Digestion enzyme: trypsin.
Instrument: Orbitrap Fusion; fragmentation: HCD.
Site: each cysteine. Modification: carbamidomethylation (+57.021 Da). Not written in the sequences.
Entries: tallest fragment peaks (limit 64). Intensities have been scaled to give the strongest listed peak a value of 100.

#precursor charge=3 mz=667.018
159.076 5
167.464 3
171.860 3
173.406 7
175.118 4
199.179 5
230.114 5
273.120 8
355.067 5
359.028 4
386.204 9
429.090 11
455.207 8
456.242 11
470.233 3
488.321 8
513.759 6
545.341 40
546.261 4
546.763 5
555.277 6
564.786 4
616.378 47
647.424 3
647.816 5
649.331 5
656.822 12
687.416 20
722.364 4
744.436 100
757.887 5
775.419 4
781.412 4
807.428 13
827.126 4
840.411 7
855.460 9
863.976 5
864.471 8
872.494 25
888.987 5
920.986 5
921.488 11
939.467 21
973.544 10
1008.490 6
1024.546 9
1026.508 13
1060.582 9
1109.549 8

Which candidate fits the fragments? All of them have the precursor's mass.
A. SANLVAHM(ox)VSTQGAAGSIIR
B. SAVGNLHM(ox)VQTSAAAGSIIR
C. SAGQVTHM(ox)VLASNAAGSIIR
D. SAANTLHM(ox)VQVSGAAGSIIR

A: SANLVAHM(ox)VSTQGAAGSIIR. How many b and y ions does each candidate match? 23 for A, 8 for B, 8 for C and 10 for D.

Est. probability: 99%
Fragment ions: 159.076 is b2, 175.118 is y1, 230.114 is internal-TQ, 273.120 is b3, 386.204 is b4, 455.207 is internal-VAHM(ox), 470.233 is b9^2, 488.321 is y4, 513.759 is b10^2, 545.341 is y5, 555.277 is b11-18^2, 616.378 is y6, 647.816 is b13-18^2, 656.822 is b13^2, 687.416 is y7, 722.364 is y14^2, 744.436 is y8, 757.887 is y15^2, 807.428 is y16^2, 840.411 is b8, 855.460 is y9-17, 863.976 is y17^2, 864.471 is y17^2 13C, 872.494 is y9, 888.987 is y18-64^2, 920.986 is y18^2, 921.488 is y18^2 13C, 939.467 is b9, 973.544 is y10, 1008.490 is b10-18, 1026.508 is b10, 1060.582 is y11, 1109.549 is b11-18